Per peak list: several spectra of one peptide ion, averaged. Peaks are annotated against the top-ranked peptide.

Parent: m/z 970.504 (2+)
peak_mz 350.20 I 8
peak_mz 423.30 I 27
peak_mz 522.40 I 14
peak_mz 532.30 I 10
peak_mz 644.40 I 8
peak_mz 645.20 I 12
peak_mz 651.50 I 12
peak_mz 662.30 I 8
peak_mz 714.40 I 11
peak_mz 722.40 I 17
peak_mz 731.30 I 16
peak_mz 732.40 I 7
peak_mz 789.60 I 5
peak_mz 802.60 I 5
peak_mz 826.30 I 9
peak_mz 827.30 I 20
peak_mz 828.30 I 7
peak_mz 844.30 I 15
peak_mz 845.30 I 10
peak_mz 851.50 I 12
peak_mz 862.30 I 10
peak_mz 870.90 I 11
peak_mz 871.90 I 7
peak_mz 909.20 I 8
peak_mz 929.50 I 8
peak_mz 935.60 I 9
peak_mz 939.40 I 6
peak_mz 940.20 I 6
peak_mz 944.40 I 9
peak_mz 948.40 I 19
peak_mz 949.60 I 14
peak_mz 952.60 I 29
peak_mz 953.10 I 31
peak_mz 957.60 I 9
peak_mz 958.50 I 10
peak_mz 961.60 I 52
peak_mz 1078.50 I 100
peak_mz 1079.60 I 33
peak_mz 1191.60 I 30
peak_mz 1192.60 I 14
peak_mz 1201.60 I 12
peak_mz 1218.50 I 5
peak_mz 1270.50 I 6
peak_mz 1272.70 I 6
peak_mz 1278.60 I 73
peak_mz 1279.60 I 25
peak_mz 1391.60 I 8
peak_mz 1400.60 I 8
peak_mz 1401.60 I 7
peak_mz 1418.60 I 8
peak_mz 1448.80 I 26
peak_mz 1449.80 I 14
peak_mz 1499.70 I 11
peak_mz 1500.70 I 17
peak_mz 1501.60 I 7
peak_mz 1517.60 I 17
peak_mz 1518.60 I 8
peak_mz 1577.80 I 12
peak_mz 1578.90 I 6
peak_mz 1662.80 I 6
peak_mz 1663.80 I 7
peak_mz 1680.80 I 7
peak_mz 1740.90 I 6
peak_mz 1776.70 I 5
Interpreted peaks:
ion	m/z
y3 +YLK	423.30
y4 +V	522.40
y5 +E	651.50
y6 +A	722.40
y7 +E	851.50
y9 +LN	1078.50
y10 +I	1191.60
y11 +S	1278.60
y12 +L	1391.60
y13 +G	1448.80
y14 +E	1577.80
y14(2+)	789.60
y15 +Y	1740.90
y15(2+)	870.90
b6	662.30
b8 +SI	862.30
b11 +LNE	1218.50
b13 +AE	1418.60
b14 +V	1517.60
b15 +Y	1680.80
y8-NH3	948.40
b5-NH3	532.30
b6-H2O	644.40
b6-NH3	645.20
b7-H2O	731.30
b8-H2O	844.30
b9-H2O	957.60
b9-NH3	958.50
b11-NH3	1201.60
b12-NH3	1272.70
b13-H2O	1400.60
b14-H2O	1499.70
b14-NH3	1500.70
b15-H2O	1662.80
b16-NH3	1776.70
prec-H2O(2+)	961.60
b8-H2O iso1	845.30
y8-NH3 iso1	949.60
y9 iso1	1079.60
y10 iso1	1192.60
y11 iso1	1279.60
y13 iso1	1449.80
b14-NH3 iso1	1501.60
b14 iso1	1518.60
y14 iso1	1578.90
First choice: QAYEGLSILNEAEVYLK 99%
Modified residues: none
Chemical formula: C88H138N20O29
Share of listed intensity explained: 79%
Protein match: DnaJ homolog subfamily C member 7 homolog (SPBC543.02c, Q9HGM9)
Location: 101-117

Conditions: Sample species: Schizosaccharomyces pombe. The peptide ions were fragmented by CID. The fragment scans are low resolution (about ±0.5 m/z).